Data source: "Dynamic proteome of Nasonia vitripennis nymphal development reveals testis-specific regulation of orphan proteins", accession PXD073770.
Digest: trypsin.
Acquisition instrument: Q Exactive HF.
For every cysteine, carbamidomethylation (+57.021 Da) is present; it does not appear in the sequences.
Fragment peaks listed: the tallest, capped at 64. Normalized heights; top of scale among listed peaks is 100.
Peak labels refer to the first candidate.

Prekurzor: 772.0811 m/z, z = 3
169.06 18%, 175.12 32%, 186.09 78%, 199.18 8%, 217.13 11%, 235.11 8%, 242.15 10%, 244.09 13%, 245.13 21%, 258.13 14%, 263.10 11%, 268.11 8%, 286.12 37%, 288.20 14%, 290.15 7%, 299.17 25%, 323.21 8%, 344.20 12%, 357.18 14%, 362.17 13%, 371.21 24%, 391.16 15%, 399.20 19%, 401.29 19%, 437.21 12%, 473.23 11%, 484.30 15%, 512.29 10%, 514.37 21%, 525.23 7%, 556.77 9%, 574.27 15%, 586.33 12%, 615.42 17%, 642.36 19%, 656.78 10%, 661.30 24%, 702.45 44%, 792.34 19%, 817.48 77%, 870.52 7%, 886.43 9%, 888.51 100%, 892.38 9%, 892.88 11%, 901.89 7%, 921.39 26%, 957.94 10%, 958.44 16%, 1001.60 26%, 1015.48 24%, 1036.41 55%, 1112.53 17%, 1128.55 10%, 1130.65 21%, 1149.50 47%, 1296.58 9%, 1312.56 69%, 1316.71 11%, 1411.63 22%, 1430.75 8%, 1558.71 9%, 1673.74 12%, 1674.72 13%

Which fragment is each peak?
175.12 = y1; 288.20 = y2; 401.29 = y3; 514.37 = y4; 615.42 = y5; 702.45 = y6; 817.48 = y7; 888.51 = y8; 1001.60 = y9; 1130.65 = y10; 1316.71 = y12; 1430.75 = y13; 186.09 = b2; 299.17 = b3; 642.36 = b6; 169.06 = b2-17; 217.13 = int. PF-28; 242.15 = int. QL; 245.13 = int. PF; 344.20 = int. PFV; 357.18 = int. ELN; 586.33 = int. PFVEL

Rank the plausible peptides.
{"GQLPFVELNGEEIADSTIILR": 0.99}
Likely interfering peptide: GPMLLQDFVYLDEMSHFDR (3+), giving 286.12 = b3; 290.15 = y2; 399.20 = b4; 437.21 = y3; 512.29 = b5; 574.27 = y4; 661.30 = y5; 792.34 = y6; 921.39 = y7; 1036.41 = y8; 1149.50 = y9; 1312.56 = y10; 1411.63 = y11; 1558.71 = y12; 1673.74 = y13